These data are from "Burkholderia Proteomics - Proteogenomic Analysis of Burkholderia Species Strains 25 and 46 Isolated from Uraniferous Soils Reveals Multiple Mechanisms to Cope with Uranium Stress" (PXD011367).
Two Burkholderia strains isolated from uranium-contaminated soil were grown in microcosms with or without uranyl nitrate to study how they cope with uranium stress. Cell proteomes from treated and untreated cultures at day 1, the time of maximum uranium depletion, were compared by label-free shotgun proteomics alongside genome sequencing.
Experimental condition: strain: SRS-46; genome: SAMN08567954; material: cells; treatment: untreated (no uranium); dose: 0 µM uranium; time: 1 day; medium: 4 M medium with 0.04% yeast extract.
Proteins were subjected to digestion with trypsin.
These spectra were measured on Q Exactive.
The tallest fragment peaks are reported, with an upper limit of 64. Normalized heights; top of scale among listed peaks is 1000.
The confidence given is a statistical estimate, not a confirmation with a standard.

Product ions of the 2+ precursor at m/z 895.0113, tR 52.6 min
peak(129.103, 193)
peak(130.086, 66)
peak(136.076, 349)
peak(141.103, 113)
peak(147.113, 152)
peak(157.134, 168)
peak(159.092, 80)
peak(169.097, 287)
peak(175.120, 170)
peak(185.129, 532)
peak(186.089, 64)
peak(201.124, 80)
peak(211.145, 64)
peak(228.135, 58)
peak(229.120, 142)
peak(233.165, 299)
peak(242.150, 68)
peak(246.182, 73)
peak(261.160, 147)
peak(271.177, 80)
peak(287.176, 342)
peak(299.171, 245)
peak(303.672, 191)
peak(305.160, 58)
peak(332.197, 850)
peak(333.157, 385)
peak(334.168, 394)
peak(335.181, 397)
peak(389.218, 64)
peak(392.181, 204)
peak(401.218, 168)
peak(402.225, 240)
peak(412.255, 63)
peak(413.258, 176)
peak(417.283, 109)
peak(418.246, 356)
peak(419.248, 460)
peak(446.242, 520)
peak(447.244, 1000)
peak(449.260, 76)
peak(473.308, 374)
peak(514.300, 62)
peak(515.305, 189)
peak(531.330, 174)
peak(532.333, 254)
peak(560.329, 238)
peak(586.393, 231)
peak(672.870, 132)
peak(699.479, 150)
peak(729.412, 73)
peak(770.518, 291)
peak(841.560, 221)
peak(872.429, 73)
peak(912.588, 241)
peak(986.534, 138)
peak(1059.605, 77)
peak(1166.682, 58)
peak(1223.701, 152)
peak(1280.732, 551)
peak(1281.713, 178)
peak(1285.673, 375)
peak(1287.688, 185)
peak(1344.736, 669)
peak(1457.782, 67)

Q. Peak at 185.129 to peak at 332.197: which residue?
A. The match is phenylalanine (F): gap 147.068, residue mass 147.068.

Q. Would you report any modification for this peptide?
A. Yep: oxidation on M9.

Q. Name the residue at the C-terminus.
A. The residue is lysine (K).

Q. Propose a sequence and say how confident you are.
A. IAFIGGGNM(+15.99)AAALIGGLVK
Probability correct: 99%

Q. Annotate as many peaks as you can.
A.
129.103,y1-18
130.086,y1-17
147.113,y1
157.134,a2
185.129,b2
228.135,int. IGG
246.182,y2
332.197,b3
389.218,int. AFIG
473.308,y5
586.393,y6
672.870,y15^2+
699.479,y7
729.412,y16^2+
770.518,y8
841.560,y9
912.588,y10
1280.732,y15-64
1344.736,y15